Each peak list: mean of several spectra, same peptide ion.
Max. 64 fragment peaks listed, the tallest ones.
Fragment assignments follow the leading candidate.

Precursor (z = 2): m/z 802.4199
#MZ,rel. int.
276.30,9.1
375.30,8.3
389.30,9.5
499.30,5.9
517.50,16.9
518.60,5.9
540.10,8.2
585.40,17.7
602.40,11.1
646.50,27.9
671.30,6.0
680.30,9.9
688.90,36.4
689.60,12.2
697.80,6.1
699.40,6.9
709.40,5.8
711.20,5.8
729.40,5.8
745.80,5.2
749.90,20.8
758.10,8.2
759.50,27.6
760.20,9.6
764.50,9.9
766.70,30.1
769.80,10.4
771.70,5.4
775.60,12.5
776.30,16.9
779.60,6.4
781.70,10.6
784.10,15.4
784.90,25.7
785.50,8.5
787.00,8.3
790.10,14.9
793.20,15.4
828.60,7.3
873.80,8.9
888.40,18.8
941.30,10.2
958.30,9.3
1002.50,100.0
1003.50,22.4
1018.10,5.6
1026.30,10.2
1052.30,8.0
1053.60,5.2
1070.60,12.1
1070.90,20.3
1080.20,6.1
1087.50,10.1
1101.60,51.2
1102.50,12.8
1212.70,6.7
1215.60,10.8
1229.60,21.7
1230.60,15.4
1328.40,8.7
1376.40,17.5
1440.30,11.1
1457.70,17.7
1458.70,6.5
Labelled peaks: 276.30: y2 | 375.30: b3 | 389.30: y3 | 499.30: y4-H2O | 517.50: y4 | 518.60: y4 13C | 585.40: b5-NH3 | 602.40: b5 | 646.50: y5 | 688.90: y11++ | 699.40: b6-NH3 | 745.80: y12++ | 759.50: y6 | 888.40: y7 | 958.30: b8 | 1002.50: y8 | 1003.50: y8 13C | 1070.60: b9-NH3 | 1087.50: b9 | 1101.60: y9 | 1102.50: y9 13C | 1212.70: y10-NH3 | 1215.60: b10 | 1229.60: y10 | 1230.60: y10 13C | 1457.70: b12 | 1458.70: b12 13C
Possible sequences:
- LNFQVNELEQLEK (99%)
Modifications: none
Explained intensity: 55%
Cleavages seen: 12 of 12
From protein: DNA repair protein rad50 (rad50, Q9UTJ8)
Order not shown by the fragments: none

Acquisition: This sample is of Schizosaccharomyces pombe origin. Peptides were fragmented with CID. Fragment masses are of low resolution, good to about 0.5 m/z.